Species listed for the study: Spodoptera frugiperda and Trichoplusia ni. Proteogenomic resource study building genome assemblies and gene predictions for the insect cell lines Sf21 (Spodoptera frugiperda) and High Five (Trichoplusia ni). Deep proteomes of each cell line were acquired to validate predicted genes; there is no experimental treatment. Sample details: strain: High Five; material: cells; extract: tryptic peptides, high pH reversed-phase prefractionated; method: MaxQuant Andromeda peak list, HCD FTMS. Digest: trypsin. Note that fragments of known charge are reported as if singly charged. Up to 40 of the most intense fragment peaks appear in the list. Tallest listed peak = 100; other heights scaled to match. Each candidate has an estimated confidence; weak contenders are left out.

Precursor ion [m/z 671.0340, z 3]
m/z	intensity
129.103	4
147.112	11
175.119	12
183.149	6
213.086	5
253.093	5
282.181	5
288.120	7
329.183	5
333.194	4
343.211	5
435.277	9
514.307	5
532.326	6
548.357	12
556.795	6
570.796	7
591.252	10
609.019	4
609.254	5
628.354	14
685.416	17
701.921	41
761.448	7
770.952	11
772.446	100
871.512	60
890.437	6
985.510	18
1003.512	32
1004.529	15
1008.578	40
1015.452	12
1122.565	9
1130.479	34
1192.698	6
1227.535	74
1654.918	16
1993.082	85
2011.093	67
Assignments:
175.119: y1 +R
435.277: y3 +FI
548.357: y4 +L
685.416: y5 +H
343.211: y5++
772.446: y6 +S
871.512: y7 +V
1008.578: y8 +H
1192.698: y10 +AL
701.921: y12++ +PL
1654.918: y14 +DH
890.437: b9
570.796: b11++ +LH
761.448: y13-H2O++
591.252: b6-H2O
985.510: b10-H2O
1122.565: b11-H2O
2011.093: parent
253.093: int. DH
282.181: int. PLA
532.326: int. PLALH
Sequence: EGGIDHPLALHVSHLFIR, 0.99
Modified residues: none
Calculated monoisotopic mass: 2010.0799 Da
Share of listed intensity explained: 57%
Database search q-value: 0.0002
Neutral mass: 2010.080 Da